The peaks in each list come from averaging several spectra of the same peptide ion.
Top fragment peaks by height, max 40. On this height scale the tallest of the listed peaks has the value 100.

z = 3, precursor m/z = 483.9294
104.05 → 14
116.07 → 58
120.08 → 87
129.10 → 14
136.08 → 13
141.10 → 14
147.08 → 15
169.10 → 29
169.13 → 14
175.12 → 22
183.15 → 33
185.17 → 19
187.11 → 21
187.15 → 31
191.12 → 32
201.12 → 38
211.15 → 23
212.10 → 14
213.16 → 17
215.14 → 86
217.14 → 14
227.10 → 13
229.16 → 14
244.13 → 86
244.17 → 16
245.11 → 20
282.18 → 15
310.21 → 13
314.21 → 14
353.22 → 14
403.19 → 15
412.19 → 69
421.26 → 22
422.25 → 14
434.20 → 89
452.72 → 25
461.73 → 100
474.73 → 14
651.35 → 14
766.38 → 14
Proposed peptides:
#1 AFPAIALDTEFVR, 0.90
Formula: C68H104N16O19
Monoisotopic mass: 1448.7664 Da
Intensity explained: 16%
From protein: Ribonuclease D (rnd, P09155)
Residues: 21-33
Marked peaks:
104.05 → 14 none
116.07 → 58 none
120.08 → 87 immonium F
129.10 → 14 none
136.08 → 13 none
141.10 → 14 none
147.08 → 15 none
169.10 → 29 none
169.13 → 14 none
175.12 → 22 y(1)
183.15 → 33 none
185.17 → 19 none
187.11 → 21 none
187.15 → 31 none
191.12 → 32 a(2)
201.12 → 38 none
211.15 → 23 none
212.10 → 14 none
213.16 → 17 none
215.14 → 86 none
217.14 → 14 none
227.10 → 13 none
229.16 → 14 none
244.13 → 86 none
244.17 → 16 none
245.11 → 20 none
282.18 → 15 none
310.21 → 13 none
314.21 → 14 none
353.22 → 14 none
403.19 → 15 none
412.19 → 69 none
421.26 → 22 y(3)
422.25 → 14 none
434.20 → 89 none
452.72 → 25 none
461.73 → 100 none
474.73 → 14 none
651.35 → 14 y(5)
766.38 → 14 y(6)

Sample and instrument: Source organism: Escherichia coli. Fragmentation = HCD.